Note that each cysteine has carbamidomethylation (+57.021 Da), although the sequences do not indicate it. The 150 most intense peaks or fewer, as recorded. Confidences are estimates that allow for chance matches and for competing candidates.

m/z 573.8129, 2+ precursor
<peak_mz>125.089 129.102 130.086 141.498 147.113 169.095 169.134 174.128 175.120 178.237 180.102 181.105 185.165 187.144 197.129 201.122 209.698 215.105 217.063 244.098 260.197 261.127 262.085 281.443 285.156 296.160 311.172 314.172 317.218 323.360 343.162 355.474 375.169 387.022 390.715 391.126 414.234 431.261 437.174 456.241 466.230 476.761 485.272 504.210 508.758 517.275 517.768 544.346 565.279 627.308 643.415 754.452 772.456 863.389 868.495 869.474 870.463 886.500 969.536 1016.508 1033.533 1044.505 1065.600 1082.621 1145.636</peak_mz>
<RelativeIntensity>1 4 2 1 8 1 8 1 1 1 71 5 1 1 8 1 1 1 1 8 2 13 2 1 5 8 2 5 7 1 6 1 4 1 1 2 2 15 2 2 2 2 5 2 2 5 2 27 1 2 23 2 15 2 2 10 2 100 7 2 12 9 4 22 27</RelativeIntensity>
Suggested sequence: LM(ox)NEVLNGIK, 99%
Mods: oxidation on M2
Elemental formula: C49H87N13O16S
Theoretical neutral mass: 1145.6114 Da
Mass error: -0.2 ppm
Matched intensity: 59%
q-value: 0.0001
Measured neutral mass: 1145.611 Da
Explained peaks:
y1-H2O 129.10
y1-NH3 130.09
y1 147.11
b2-CH4SO 197.13
y2 260.20
b2 261.13
int(M(ox)N) 262.09
int(LNG) 285.16
b3-CH4SO 311.17
y3 317.22
int(NEV) 343.16
b3 375.17
int(M(ox)NE) 391.13
y4-NH3 414.23
y4 431.26
y9-CH4SO++ 485.27
b4 504.21
y9-NH3++ 508.76
y9++ 517.28
y5 544.35
y6 643.42
y7-H2O 754.45
y7 772.46
y8-H2O 868.50
y8-NH3 869.47
y8 886.50
y9-CH4SO 969.54
y9-NH3 1016.51
y9 1033.53

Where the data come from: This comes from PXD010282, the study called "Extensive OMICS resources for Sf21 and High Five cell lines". Species listed for the study: Spodoptera frugiperda and Trichoplusia ni. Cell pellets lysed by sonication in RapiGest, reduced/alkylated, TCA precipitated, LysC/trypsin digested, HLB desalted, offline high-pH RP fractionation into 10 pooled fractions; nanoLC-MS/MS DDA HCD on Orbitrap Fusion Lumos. Experimental condition: strain: High Five; material: cells; extract: tryptic peptides, high pH reversed-phase prefractionated; method: MaxQuant Andromeda peak list, HCD FTMS. Protein digestion was performed with trypsin. Where isotope peaks gave a fragment's charge, it was converted to its singly charged m/z.